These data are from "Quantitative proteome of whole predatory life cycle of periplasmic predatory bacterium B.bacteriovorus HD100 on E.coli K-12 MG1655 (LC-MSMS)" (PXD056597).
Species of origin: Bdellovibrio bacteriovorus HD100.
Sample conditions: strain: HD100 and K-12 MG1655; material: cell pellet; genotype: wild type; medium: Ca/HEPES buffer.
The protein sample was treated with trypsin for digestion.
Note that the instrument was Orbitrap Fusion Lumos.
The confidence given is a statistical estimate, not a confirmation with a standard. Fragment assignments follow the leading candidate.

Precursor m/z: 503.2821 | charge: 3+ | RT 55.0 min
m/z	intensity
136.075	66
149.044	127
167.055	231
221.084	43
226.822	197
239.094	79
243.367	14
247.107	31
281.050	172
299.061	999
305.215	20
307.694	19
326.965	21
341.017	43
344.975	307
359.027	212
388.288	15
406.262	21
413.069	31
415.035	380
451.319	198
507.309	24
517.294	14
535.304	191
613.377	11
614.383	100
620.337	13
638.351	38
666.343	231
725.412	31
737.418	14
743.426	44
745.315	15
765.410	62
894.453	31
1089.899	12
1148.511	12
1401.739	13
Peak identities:
451.319 → y1
614.383 → y2
307.694 → y2++
743.426 → y3
406.262 → b1
535.304 → b2
666.343 → b3
765.410 → b4
894.453 → b5
725.412 → y3-H2O
517.294 → b2-H2O
507.309 → a2
638.351 → a3
737.418 → a4
136.075 → immonium Y
305.215 → intact tag
Hits:
  (tmtpro)-TEMVEYK(tmtpro)	99%
PTMs: a TMTpro tag on the N-terminus and a TMTpro tag on K7
Calculated monoisotopic mass: 1506.8249 Da
Matched intensity: 27%
Protein: Dienelactone hydrolase family protein (Bd0982, Q6MP81)
Location: 24-30
Organism: Bdellovibrio bacteriovorus
Neutral mass: 1506.824 Da